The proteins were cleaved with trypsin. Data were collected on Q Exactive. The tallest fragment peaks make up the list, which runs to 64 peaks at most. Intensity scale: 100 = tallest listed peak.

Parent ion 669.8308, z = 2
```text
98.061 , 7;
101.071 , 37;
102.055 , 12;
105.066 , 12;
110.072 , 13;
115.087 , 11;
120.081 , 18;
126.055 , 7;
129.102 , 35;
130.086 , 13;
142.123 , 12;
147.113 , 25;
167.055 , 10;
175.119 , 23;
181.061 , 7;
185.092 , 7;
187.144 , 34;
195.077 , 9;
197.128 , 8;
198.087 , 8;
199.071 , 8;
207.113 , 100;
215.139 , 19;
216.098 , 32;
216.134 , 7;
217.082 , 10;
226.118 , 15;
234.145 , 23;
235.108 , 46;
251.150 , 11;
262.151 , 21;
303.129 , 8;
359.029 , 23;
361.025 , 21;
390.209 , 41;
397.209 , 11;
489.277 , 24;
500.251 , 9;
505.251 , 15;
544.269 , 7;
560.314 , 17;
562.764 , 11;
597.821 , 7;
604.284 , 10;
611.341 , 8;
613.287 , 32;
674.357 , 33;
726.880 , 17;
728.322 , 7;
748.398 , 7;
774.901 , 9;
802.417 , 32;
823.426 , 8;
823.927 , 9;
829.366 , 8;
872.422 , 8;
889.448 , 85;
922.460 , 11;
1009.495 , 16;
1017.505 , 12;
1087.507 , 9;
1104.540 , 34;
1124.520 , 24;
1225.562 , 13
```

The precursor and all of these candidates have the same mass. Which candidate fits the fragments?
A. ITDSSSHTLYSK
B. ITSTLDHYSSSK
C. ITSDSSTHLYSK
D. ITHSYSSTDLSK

The answer is A, ITDSSSHTLYSK.

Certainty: 99%
Fragment annotation: 110.072 H immonium, 129.102 y1-H2O, 130.086 y1-NH3, 147.113 y1, 187.144 a2, 197.128 b2-H2O, 215.139 b2, 216.134 y2-H2O, 234.145 y2, 397.209 y3, 505.251 y9++, 562.764 y10++, 604.284 y11-H2O++, 611.341 y5, 613.287 y11++, 728.322 b7, 748.398 y6, 829.366 b8, 922.460 y8, 1009.495 y9, 1087.507 b10-H2O, 1124.520 y10, 1225.562 y11